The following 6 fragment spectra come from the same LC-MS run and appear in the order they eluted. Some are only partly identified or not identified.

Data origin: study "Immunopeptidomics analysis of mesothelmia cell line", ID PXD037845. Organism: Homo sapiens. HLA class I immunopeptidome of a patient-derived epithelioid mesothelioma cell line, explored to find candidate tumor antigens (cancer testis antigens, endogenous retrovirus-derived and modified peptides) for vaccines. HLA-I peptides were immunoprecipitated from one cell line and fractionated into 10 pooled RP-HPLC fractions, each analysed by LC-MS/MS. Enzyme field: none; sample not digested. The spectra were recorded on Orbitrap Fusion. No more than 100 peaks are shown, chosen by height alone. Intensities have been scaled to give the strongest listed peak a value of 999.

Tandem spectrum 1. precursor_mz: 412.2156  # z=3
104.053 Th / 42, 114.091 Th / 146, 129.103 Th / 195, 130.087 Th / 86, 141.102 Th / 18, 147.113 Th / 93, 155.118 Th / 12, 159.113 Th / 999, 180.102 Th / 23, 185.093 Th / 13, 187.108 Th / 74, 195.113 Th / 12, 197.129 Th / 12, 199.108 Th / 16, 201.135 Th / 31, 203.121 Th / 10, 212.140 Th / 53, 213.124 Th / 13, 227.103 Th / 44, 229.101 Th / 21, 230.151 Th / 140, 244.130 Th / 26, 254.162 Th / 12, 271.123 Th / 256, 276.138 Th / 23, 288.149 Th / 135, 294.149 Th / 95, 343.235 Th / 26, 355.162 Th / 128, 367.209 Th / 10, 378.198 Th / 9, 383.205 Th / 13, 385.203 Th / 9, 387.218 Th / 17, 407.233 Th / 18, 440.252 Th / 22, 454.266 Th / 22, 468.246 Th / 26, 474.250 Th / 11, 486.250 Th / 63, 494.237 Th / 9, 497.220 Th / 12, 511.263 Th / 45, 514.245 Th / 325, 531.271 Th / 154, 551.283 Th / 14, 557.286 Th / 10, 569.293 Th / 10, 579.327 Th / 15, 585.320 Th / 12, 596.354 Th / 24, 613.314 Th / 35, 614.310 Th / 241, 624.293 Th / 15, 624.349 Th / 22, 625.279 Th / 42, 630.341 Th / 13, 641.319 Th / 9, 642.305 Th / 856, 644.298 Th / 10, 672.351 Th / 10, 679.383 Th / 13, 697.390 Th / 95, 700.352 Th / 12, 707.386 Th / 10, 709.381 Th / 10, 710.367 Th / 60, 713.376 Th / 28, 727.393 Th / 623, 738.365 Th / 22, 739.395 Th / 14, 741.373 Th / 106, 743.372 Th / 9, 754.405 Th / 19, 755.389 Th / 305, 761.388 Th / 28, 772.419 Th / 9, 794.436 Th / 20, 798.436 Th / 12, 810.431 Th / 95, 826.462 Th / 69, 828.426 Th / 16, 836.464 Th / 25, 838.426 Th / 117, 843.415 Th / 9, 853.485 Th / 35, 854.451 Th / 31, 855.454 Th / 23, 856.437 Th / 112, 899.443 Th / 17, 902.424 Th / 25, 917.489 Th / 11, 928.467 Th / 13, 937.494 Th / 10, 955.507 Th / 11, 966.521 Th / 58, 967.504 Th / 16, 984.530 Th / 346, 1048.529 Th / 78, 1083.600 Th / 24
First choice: SVMRPEQIM(+15.99)K (prob. 0.99)
Ions assigned:
- y1, 147.113
- y2, 294.149
- y3, 407.233
- y6, 761.388
- y7, 917.489
- y8, 1048.529
- y9^3, 383.205
- b2, 187.108
- b4, 474.250
- b6, 700.352
- y1-H2O, 129.103
- y1-NH3, 130.087
- y2-CH4SO, 230.151
- y2-H2O, 276.138
- y3-CH4SO, 343.235
- y6-CH4SO, 697.390
- y6-H2O, 743.372
- y7-CH4SO, 853.485
- y8-CH4SO, 984.530
- y9-CH4SO, 1083.600
- a2, 159.113
- a6, 672.351
- int PEQ, 355.162
- int MRP, 385.203
- int VMR, 387.218
- int PEQI, 468.246
- int RPEQ, 511.263
- int MRPE, 514.245
- imm. M, 104.053

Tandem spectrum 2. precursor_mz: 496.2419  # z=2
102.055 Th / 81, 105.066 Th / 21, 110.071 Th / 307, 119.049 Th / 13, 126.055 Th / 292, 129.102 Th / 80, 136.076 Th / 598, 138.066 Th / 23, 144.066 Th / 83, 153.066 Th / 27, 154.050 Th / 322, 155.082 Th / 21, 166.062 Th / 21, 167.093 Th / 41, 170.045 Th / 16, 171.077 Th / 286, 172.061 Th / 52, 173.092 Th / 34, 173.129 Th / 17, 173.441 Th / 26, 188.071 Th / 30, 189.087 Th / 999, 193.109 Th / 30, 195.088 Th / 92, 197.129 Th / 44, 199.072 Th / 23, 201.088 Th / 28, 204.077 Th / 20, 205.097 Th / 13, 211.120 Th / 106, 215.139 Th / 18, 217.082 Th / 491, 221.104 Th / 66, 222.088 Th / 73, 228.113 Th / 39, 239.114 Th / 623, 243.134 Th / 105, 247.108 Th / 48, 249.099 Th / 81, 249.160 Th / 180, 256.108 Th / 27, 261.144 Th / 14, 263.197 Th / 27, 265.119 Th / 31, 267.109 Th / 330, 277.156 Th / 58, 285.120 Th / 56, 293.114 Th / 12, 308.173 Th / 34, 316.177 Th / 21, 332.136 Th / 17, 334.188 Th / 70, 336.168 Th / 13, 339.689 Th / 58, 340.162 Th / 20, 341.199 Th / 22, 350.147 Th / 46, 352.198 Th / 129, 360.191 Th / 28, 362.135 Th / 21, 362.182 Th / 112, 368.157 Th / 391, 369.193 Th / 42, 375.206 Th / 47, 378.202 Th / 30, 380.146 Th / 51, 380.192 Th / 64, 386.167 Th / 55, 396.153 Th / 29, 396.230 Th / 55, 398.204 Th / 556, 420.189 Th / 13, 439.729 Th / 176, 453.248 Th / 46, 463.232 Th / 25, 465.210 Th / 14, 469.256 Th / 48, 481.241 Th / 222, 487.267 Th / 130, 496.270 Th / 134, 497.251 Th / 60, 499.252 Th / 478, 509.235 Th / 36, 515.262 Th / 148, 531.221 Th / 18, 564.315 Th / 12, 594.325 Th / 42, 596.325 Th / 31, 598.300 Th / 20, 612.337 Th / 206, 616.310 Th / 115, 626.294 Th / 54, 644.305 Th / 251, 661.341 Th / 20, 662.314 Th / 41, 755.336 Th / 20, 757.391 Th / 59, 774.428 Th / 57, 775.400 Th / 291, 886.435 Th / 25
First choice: SEYITHEI (prob. 0.50); else SEYLTHEL (prob. 0.50)
Ions assigned for the first candidate:
- y2, 261.144
- y3, 398.204
- y4, 499.252
- y5, 612.337
- y6, 775.400
- b2, 217.082
- b3, 380.146
- y2-H2O, 243.134
- y3-H2O, 380.192
- y4-H2O, 481.241
- y5-H2O, 594.325
- y6-H2O, 757.391
- y7-H2O, 886.435
- b2-H2O, 199.072
- b3-H2O, 362.135
- a2, 189.087
- int IT-H2O, 197.129
- int TH-CO, 211.120
- int IT, 215.139
- int TH-H2O, 221.104
- int TH, 239.114
- int HE-H2O, 249.099
- int YI-CO, 249.160
- int EY-CO, 265.119
- int HE, 267.109
- int YI, 277.156
- int EY, 293.114
- int ITH-H2O, 334.188
- int THE-H2O, 350.147
- int ITH, 352.198
- int YIT-H2O, 360.191
- int THE, 368.157
- int YIT, 378.202
- int YITH, 515.262
- imm. E, 102.055
- imm. H, 110.071
- imm. Y, 136.076

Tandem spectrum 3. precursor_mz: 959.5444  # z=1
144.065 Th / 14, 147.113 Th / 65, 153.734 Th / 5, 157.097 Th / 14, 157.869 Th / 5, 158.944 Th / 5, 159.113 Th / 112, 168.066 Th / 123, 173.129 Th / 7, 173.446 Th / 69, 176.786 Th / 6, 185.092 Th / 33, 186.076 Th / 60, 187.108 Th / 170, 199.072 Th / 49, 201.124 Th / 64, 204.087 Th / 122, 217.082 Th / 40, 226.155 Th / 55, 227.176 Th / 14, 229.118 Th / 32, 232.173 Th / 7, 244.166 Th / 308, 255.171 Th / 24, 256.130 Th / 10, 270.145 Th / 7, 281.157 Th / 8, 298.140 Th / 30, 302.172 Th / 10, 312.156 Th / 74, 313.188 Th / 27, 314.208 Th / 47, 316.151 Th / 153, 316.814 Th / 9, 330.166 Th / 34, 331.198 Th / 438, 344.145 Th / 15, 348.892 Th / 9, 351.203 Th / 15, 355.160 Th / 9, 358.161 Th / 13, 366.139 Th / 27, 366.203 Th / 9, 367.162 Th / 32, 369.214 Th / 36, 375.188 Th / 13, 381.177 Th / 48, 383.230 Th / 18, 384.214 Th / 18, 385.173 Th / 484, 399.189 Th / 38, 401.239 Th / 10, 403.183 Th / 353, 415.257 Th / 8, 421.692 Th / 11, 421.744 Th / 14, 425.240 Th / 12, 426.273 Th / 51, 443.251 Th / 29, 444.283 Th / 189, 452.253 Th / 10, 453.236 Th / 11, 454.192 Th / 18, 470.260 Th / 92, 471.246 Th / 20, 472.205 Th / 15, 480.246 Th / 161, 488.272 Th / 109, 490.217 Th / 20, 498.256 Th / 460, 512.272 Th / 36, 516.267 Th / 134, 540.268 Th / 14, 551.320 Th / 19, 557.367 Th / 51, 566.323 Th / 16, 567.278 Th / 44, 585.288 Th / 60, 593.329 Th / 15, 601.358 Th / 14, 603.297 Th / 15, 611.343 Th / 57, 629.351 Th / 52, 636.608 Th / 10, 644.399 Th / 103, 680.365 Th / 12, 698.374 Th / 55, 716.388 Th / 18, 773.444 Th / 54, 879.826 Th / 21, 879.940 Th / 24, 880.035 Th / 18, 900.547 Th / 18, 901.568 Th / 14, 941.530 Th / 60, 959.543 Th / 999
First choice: SVESIISPK (prob. 0.99)
Ions assigned:
- y1, 147.113
- y2, 244.166
- y3, 331.198
- y4, 444.283
- y5, 557.367
- y6, 644.399
- y7, 773.444
- b2, 187.108
- b3, 316.151
- b4, 403.183
- b5, 516.267
- b6, 629.351
- b7, 716.388
- y2-H2O, 226.155
- y3-H2O, 313.188
- y4-H2O, 426.273
- b4-H2O, 385.173
- b5-H2O, 498.256
- b6-H2O, 611.343
- b7-H2O, 698.374
- a2, 159.113
- a4, 375.188
- a5, 488.272
- a6, 601.358
- precursor-H2O, 941.530
- precursor, 959.543
- int SP-CO, 157.097
- int SI-CO, 173.129
- int SP, 185.092
- int ES-H2O, 199.072
- int SI, 201.124
- int ES, 217.082
- int II, 227.176
- int VE, 229.118
- int ESI-H2O, 312.156
- int SII, 314.208
- int ESI, 330.166
- int SIIS, 401.239
- int ESII, 443.251

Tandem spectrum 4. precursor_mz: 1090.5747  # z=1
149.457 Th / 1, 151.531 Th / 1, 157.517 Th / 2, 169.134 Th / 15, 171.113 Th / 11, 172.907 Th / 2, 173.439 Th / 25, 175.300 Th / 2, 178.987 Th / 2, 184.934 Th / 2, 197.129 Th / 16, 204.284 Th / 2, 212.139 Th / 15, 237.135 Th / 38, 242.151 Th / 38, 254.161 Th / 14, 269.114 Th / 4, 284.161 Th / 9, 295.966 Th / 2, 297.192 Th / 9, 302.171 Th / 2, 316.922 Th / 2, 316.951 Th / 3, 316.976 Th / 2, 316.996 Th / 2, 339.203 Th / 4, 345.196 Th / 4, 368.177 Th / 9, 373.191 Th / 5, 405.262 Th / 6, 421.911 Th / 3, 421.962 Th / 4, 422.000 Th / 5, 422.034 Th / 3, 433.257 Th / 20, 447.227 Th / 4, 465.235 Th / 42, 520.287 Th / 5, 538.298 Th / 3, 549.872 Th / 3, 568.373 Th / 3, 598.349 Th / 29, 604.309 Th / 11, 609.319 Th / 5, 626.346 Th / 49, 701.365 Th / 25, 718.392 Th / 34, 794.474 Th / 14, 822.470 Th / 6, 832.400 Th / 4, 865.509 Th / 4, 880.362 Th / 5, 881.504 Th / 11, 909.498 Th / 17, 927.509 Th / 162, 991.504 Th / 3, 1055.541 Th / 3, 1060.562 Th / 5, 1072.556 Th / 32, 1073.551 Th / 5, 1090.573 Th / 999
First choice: VAAMPRPVSY (prob. 0.99)
Ions assigned:
- y2, 269.114
- y4, 465.235
- y6, 718.392
- y9, 991.504
- b2, 171.113
- b3, 242.151
- b4, 373.191
- b6, 626.346
- b8, 822.470
- b9, 909.498
- y4-H2O, 447.227
- y5-NH3, 604.309
- y6-NH3, 701.365
- y7-NH3, 832.400
- b6-NH3, 609.319
- a4, 345.196
- a6, 598.349
- a8, 794.474
- a9, 881.504
- precursor-H2O, 1072.556
- precursor, 1090.573
- int PVS, 284.161
- precursor-H2O 13C, 1073.551

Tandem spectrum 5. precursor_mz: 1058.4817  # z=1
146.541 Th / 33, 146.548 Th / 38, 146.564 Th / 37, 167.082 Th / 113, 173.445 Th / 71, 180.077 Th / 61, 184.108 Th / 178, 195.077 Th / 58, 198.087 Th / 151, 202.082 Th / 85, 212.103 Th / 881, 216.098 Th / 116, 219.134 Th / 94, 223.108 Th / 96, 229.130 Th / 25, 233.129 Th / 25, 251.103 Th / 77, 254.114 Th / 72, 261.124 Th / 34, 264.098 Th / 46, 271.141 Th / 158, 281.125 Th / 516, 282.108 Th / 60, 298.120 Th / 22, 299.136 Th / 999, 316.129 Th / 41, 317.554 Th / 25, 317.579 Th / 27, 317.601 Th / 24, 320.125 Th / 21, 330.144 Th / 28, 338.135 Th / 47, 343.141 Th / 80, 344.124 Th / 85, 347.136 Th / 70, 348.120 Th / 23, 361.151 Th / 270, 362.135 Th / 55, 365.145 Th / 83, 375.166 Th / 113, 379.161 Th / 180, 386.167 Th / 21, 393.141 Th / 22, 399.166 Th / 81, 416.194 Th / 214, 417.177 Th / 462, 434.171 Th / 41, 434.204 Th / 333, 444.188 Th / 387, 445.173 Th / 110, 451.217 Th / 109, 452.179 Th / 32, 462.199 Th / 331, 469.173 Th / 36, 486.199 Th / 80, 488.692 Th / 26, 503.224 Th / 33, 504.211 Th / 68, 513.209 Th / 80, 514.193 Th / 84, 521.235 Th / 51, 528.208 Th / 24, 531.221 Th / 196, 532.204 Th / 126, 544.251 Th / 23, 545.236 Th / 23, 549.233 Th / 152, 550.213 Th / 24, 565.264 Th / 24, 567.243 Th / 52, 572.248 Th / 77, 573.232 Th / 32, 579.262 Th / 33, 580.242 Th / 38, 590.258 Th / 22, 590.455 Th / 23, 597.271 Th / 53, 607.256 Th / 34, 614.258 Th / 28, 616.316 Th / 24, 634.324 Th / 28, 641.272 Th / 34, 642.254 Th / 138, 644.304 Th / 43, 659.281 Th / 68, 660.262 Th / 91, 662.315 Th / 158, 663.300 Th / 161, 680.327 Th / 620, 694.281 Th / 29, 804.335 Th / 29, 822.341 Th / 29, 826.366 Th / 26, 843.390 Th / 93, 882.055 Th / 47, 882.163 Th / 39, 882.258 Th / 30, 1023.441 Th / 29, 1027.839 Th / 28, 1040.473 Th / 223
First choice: QSYPNSYSL (prob. 0.98)
Ions assigned:
- y2, 219.134
- y6, 680.327
- y7, 843.390
- b2, 216.098
- b3, 379.161
- b5, 590.258
- y4-H2O, 451.217
- y5-H2O, 565.264
- y6-H2O, 662.315
- y6-NH3, 663.300
- y7-NH3, 826.366
- b5-H2O, 572.248
- b5-NH3, 573.232
- b6-H2O, 659.281
- b6-NH3, 660.262
- b7-H2O, 822.341
- precursor-H2O, 1040.473

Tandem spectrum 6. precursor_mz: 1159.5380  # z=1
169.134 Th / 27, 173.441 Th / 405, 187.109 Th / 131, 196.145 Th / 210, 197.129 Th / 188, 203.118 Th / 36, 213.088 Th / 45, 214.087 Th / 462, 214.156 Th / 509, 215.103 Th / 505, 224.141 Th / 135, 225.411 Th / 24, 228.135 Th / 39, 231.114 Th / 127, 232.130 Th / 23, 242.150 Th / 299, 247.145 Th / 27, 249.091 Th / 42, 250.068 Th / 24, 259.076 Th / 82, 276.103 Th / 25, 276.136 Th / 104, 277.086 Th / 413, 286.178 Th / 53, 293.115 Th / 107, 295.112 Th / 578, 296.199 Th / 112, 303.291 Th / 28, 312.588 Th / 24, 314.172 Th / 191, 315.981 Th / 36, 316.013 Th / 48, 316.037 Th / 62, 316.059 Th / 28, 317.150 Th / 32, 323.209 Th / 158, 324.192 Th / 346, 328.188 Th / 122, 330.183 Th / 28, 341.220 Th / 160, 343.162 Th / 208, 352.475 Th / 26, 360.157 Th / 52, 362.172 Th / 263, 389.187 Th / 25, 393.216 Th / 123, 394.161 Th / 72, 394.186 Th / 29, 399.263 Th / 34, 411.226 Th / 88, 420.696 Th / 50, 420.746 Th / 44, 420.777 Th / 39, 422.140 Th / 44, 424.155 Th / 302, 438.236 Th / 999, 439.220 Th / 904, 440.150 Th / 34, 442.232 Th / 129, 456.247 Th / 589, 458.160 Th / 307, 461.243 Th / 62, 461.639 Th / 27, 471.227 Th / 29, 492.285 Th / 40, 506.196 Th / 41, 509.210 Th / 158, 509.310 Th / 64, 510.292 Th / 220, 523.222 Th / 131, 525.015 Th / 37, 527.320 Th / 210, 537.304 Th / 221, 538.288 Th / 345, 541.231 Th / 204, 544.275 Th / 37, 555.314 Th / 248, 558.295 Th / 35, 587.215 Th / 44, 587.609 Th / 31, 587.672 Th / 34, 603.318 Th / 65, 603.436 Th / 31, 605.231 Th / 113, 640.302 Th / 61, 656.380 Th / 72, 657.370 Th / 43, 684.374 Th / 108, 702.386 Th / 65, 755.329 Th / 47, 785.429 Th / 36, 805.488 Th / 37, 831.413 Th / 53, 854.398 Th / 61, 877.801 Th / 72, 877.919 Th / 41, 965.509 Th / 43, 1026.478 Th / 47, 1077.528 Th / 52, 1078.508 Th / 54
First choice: QIVDVFM(+15.99)EY (prob. 0.99)
Ions assigned:
- y3, 458.160
- y4, 605.231
- b2, 242.150
- b3, 341.220
- b4, 456.247
- b5, 555.314
- b6, 702.386
- y2-H2O, 293.115
- y3-CH4SO, 394.161
- y3-H2O, 440.150
- y4-CH4SO, 541.231
- y4-H2O, 587.215
- y5-CH4SO, 640.302
- y6-CH4SO, 755.329
- y7-CH4SO, 854.398
- b4-H2O, 438.236
- b4-NH3, 439.220
- b5-H2O, 537.304
- b5-NH3, 538.288
- b6-H2O, 684.374
- b7-H2O, 831.413
- a2, 214.156
- a5, 527.320
- int VDV, 314.172
- int IVD, 328.188
- int DVF, 362.172
- int FM(+15.99)E, 424.155
- int VDVF, 461.243
- int DVFM(+15.99), 509.210
- int VFM(+15.99)E, 523.222